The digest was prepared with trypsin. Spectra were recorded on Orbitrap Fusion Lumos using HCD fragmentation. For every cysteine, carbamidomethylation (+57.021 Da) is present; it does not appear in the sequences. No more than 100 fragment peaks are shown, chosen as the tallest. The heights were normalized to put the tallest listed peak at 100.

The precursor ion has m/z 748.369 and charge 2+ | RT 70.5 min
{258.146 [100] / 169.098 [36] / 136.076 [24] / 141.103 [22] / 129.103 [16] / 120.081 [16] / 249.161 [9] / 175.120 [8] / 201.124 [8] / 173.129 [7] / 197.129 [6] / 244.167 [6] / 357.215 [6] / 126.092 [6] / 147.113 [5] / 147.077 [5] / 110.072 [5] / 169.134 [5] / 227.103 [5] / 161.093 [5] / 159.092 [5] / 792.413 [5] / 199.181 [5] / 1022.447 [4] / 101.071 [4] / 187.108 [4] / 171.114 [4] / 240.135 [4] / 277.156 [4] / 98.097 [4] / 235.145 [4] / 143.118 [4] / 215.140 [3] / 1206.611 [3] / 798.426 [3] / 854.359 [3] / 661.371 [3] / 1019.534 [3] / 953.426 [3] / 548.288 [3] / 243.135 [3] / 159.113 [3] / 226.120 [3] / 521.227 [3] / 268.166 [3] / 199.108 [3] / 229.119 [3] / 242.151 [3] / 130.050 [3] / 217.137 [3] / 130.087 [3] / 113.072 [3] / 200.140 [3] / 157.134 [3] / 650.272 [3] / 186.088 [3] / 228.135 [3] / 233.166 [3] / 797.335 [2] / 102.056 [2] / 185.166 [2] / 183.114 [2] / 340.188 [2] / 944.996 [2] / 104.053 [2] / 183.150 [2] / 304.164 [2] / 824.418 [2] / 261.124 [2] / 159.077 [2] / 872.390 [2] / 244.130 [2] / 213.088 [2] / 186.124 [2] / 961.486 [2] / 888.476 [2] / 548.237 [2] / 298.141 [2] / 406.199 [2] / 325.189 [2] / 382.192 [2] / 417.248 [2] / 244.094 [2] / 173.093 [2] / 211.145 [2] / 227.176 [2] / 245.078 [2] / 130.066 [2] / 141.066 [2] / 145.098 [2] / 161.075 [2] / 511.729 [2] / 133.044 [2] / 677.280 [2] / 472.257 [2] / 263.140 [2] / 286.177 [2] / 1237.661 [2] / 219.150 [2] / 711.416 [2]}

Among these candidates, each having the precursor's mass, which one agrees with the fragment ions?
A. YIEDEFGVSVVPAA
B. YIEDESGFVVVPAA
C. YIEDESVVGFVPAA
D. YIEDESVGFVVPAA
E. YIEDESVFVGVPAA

YIEDEFGVSVVPAA, candidate A.

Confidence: near certain
Interpreted peaks: 161.093 = y2, 258.146 = y3, 357.215 = y4, 277.156 = b2, 406.199 = b3, 521.227 = b4, 650.272 = b5, 797.335 = b6, 854.359 = b7, 953.426 = b8, 240.135 = y3-H2O, 1022.447 = b9-H2O, 249.161 = a2, 226.120 = int GVS-H2O, 244.130 = int GVS, 268.166 = int VPA, 286.177 = int VSV, 304.164 = int FGV, 102.056 = immonium E, 120.081 = immonium F, 136.076 = immonium Y